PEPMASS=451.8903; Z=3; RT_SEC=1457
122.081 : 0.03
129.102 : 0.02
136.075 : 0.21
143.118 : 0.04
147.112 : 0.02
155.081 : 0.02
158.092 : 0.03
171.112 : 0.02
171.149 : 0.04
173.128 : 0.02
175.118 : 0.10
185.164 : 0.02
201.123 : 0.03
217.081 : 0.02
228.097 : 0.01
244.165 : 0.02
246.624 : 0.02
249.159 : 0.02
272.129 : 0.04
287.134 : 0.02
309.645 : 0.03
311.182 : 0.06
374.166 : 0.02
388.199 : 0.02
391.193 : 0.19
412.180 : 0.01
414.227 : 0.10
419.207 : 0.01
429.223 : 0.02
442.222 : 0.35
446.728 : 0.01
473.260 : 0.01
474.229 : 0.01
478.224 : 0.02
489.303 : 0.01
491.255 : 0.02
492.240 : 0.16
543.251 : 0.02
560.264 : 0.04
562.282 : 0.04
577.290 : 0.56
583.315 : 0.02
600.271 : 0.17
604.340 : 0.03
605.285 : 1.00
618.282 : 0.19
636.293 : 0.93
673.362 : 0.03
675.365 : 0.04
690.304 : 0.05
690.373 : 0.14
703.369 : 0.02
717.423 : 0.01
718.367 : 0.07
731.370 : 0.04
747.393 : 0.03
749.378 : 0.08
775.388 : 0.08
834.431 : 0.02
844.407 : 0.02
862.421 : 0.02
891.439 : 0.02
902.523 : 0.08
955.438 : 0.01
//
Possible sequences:
#1 RPGMYIGSTSER	very high, 99%
Modified residues: none
Formula: C56H92N18O19S
Monoisotopic mass: 1352.6507 Da
Mass error: -1.2 ppm
Intensity explained: 82%
Cleavages seen: 8 of 11
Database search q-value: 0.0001
Measured neutral mass: 1352.649 Da
Explained peaks: 136.075: immonium Y; 143.118: internal IG-CO; 155.081: internal PG; 158.092: y_1-NH3+; 171.112: internal IG; 175.118: y_1+; 217.081: internal SE; 246.624: y_4++; 287.134: y_2-NH3+; 309.645: y_6-H2O++; 311.182: b_3+; 374.166: y_3-NH3+; 388.199: b_7++; 391.193: y_3+; 414.227: a_4+; 442.222: b_4+; 474.229: y_4-H2O+; 492.240: y_4+; 577.290: a_5+; 605.285: b_5+; 618.282: y_6-H2O+; 636.293: y_6+; 690.373: a_6+; 718.367: b_6+; 731.370: y_7-H2O+; 747.393: a_7+; 749.378: y_7+; 775.388: b_7+; 834.431: a_8+; 844.407: b_8-H2O+; 862.421: b_8+

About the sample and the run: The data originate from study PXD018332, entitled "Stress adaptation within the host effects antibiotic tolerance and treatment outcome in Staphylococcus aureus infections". The sample was taken from Staphylococcus aureus. Recorded for this sample: extract: insoluble protein fraction, trypsin digest. The sample was digested using trypsin. For these measurements the instrument was Q Exactive.